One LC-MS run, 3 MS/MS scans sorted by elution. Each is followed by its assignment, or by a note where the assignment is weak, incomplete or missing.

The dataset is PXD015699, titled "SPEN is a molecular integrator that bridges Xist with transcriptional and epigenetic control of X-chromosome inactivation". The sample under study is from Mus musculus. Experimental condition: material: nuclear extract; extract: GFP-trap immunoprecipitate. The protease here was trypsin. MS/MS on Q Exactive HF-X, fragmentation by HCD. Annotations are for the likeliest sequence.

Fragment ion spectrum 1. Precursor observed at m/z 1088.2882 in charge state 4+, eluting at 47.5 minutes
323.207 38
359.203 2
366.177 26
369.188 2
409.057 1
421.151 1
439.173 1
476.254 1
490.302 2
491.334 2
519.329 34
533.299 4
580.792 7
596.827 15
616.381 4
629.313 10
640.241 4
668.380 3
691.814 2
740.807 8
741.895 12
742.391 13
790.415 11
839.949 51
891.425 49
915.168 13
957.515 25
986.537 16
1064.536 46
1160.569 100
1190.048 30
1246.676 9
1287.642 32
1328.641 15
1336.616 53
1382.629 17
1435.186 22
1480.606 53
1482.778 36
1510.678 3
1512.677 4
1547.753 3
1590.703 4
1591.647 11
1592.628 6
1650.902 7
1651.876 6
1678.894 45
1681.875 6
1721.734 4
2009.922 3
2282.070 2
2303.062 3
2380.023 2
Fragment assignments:
y3 +S(ph)PR 439.173
y6 +SGG 640.241
y14 1480.606
y14++ 740.807
y16 +LQ 1721.734
y22++ 1190.048
y25++ +PPV 1336.616
y25+++ 891.425
b3 +VHE 366.177
b10 1160.569
b10++ 580.792
b11++ +P 629.313
b13 +PK 1482.778
b13++ 741.895
b14++ +P 790.415
b15 +V 1678.894
b15++ 839.949
b18++ +PPV 986.537
b23++ 1246.676
b26+++ +HLQ 957.515
y3-H2O 421.151
y14-H3PO4 1382.629
y14-H3PO4++ 691.814
y15-H3PO4 1510.678
y15-NH3 1591.647
y25-H3PO4++ 1287.642
a15 1650.902
int. PPK 323.207
int. PVPPV 490.302
int. PPKPV 519.329
int. PPKPVP 616.381
b13++ M+1 742.391
Suggested sequence: VHEPPREDTVPPKPVPPVPPPTQHLQPEGDVSQQSGGS(ph)PR, low, 50% / VHEPPREDTVPPKPVPPVPPPTQHLQPEGDVSQQS(ph)GGSPR, very low, 35%
The doubt is over which residue is modified.

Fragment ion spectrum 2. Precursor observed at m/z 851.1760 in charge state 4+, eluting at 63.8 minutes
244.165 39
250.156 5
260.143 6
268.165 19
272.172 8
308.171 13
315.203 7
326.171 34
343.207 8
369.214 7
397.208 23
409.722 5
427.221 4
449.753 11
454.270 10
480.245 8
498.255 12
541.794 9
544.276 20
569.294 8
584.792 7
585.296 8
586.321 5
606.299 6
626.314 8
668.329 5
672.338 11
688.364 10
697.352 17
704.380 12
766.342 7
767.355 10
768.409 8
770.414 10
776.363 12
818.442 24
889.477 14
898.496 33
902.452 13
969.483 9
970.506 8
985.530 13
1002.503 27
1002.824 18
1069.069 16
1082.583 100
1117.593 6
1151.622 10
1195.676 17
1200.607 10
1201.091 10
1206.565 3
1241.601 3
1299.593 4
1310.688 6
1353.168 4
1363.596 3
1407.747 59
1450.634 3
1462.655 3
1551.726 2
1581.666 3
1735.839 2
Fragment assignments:
y2 +PK 244.165
y3 +A 315.203
y7 688.364
y9 +PL 898.496
y9++ 449.753
y10 +S 985.530
y11 +P 1082.583
y11++ 541.794
y12 +L 1195.676
y13 +D 1310.688
y14 +P 1407.747
y14++ 704.380
y19++ 970.506
y23++ 1200.607
y26++ +PAH 1353.168
y26+++ 902.452
b3 +APV 268.165
b4 +E 397.208
b5 +T 498.255
b6 +A 569.294
b7 +Q 697.352
b10 +PAH 1002.503
b13 +PS(ph)P 1363.596
b14 +V 1462.655
y4-NH3 369.214
y23-H3PO4++ 1151.622
b3-H2O 250.156
b5-H2O 480.245
b12-H3PO4++ 584.792
b15-H2O++ 766.342
int. MK 260.143
int. PVE 326.171
int. PVET 427.221
int. KPDL 454.270
int. PVETAQ 626.314
b12-H3PO4++ M+1 585.296
Suggested sequence: APVETAQPAHPS(ph)PVSVSMKPDLPSPLSSQAAPK, high, 95%
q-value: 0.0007
Order taken from the database: A1-V3, P8-H10, P11-P13, S15-K19, P25-L26, S27-A30, P32-K33

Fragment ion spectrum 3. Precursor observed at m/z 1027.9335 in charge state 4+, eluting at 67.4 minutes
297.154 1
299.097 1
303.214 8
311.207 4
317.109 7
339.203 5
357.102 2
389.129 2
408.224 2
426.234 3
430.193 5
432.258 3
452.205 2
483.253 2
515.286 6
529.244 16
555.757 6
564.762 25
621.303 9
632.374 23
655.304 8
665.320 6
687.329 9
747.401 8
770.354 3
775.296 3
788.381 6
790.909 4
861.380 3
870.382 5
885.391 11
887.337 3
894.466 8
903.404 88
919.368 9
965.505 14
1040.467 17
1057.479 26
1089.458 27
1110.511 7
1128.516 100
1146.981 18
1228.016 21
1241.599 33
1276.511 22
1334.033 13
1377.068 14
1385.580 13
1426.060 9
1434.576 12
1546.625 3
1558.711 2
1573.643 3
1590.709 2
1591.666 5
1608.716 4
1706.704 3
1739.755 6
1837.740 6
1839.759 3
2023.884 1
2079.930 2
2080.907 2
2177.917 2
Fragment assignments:
y2 +RK 303.214
y3 +E 432.258
y5 +SL 632.374
y6 +D 747.401
y7 +F 894.466
y8 +A 965.505
y8++ 483.253
y13 1591.666
y14 +D 1706.704
y15 +M 1837.740
y15++ 919.368
y19 2177.917
y19++ 1089.458
y20++ +D 1146.981
y23++ +GSD 1276.511
y24++ +D 1334.033
y26++ +SN 1434.576
b5 515.286
b7 +GD 687.329
b8 +T 788.381
b9 +D 903.404
b9++ 452.205
b11 +PG 1057.479
b11++ 529.244
b12 +A 1128.516
b12++ 564.762
b13 +L 1241.599
b13++ 621.303
y13-H2O 1573.643
y14-H3PO4 1608.716
y15-H3PO4 1739.755
y15-H3PO4++ 870.382
y19-H3PO4 2079.930
y26-H3PO4++ 1385.580
y26-NH3++ 1426.060
y29-NH3++ 1546.625
b3-H2O 311.207
b9-H2O 885.391
b11-NH3 1040.467
b12-H2O 1110.511
b12-H2O++ 555.757
int. SND-H2O 299.097
int. SND 317.109
int. PGAL 339.203
int. GDTD 389.129
int. PGALS 426.234
int. LSND 430.193
Suggested sequence: KLSGEGDTDPGALSNDGSDDGPSVMDETS(ph)NDAFDSLERK, moderate, 70% / KLSGEGDTDPGALSNDGSDDGPSVMDET(ph)SNDAFDSLERK, very low, 25%
The doubt is over which residue is modified.